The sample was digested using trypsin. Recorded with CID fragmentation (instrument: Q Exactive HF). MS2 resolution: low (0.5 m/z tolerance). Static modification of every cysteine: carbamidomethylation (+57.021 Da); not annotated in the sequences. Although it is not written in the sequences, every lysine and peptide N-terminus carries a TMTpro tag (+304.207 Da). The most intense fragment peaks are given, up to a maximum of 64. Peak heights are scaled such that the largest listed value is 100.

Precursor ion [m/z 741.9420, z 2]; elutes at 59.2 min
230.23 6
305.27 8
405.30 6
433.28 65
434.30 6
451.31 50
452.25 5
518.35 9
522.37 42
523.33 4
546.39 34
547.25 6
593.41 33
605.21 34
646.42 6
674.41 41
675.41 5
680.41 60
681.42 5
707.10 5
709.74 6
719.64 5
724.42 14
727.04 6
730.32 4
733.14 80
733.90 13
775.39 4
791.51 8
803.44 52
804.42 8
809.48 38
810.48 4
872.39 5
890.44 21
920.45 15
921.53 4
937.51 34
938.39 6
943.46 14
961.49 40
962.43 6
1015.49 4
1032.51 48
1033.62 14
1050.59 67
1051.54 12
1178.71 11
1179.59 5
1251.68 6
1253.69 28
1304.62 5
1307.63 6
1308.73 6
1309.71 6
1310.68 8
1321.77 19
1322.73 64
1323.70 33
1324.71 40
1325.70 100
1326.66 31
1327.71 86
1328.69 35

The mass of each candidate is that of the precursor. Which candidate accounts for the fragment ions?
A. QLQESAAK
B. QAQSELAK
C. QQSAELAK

A fits best.

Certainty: 99%
Peak assignments:
405.30 a1
433.28 b1
451.31 y1
452.25 y1 isotope
518.35 a2
522.37 y2
523.33 y2 isotope
546.39 b2
547.25 b2 isotope
593.41 y3
646.42 a3
674.41 b3
675.41 b3 isotope
680.41 y4
681.42 y4 isotope
733.14 parent-H2O^2+
775.39 a4
791.51 y5-H2O
803.44 b4
804.42 b4 isotope
809.48 y5
810.48 y5 isotope
872.39 b5-H2O
890.44 b5
920.45 y6-NH3
921.53 y6-NH3 isotope
937.51 y6
938.39 y6 isotope
943.46 b6-H2O
961.49 b6
962.43 b6 isotope
1015.49 b7-NH3
1032.51 b7
1033.62 b7 isotope
1050.59 y7
1051.54 y7 isotope